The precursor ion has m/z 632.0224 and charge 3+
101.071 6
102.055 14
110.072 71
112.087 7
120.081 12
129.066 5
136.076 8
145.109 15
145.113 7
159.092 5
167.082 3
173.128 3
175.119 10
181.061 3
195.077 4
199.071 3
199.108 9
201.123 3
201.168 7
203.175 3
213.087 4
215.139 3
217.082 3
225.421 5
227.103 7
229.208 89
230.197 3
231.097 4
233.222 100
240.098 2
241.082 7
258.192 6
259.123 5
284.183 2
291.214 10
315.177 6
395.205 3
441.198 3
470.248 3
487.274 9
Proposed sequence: (itraq4)-LIQEQHPEEELIK(itraq4) - about even
Precursor neutral mass: 1893.045 Da
Fragment ions: y1 291.214 | b1 258.192 | b7-NH3(2+) 487.274 | a1 230.197 | Imm-Q 101.071 | Imm-E 102.055 | Imm-H 110.072 | intact tag 145.109

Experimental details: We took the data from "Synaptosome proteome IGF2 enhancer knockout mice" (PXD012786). Sampled organism(s): Mus musculus. Sample details: strain: 129S1 background; material: striatal synaptosomes; itraq channels: wild type and Igf2 enhancer knockout striatum pools. Digest: trypsin. What were the spectra measured on? Q Exactive.